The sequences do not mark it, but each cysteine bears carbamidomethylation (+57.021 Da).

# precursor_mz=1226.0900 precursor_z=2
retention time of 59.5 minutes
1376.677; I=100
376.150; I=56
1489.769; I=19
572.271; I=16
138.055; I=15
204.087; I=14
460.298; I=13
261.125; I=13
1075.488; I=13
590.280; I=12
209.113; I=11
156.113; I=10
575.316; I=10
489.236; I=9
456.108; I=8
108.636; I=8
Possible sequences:
#1 (+26)-YADLTEDQLPSCESLKDTIAR 35%
Precursor neutral mass: 2450.165 Da
Peaks accounted for: 261.125 (b2) | 376.150 (b3) | 489.236 (b4) | 572.271 (b5-H2O) | 575.316 (y5) | 590.280 (b5) | 1075.488 (b9) | 1376.677 (y12) | 1489.769 (y13)

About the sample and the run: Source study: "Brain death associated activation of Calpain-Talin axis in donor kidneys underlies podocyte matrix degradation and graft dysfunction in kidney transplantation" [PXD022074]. Taxon: Homo sapiens. Experimental condition: run type: fraction series; material: kidney cortex biopsy, pooled; fraction: gel slice 18. For digestion, trypsin was used. Instrument of acquisition: Q Exactive HF.